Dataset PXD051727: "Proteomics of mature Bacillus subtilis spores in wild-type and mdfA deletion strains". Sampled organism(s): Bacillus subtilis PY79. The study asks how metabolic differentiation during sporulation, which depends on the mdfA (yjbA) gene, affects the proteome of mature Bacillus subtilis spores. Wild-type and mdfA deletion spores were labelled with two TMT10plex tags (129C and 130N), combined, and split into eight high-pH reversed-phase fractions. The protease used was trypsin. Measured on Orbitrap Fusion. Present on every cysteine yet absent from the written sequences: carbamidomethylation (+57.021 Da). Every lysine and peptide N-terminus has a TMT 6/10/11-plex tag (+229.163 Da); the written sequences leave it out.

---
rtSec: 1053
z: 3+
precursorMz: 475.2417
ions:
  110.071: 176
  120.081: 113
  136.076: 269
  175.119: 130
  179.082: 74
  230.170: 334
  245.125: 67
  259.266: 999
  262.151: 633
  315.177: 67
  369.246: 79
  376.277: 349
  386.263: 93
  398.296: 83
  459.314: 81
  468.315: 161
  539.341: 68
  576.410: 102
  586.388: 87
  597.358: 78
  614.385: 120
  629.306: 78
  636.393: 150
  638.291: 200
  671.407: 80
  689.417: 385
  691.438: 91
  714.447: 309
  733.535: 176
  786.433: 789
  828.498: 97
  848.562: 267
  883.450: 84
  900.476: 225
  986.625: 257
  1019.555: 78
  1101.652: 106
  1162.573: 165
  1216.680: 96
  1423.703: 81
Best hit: RVEGN(+0.98)NFDSR [secure]
Modified residues: deamidation on N5
Chemical formula: C56[13C]4H95N18[15N]O21
Calculated mass: 1422.7054 Da
Precursor mass error: -1.5 ppm
Intensity explained: 41%
Bonds covered: 6 of 9
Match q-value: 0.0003
Organism: Bacillus subtilis
Observed mass: 1422.703 Da
Order taken from the database: R1-E3, F7-D8
Labelled peaks:
175.119	y1
262.151	y2
638.291	y5
614.385	b3
671.407	b4
786.433	b5
900.476	b6
1162.573	b8
245.125	y2-NH3
468.315	b2-NH3
597.358	b3-NH3
883.450	b6-NH3
586.388	a3
120.081	imm. F
230.170	intact tag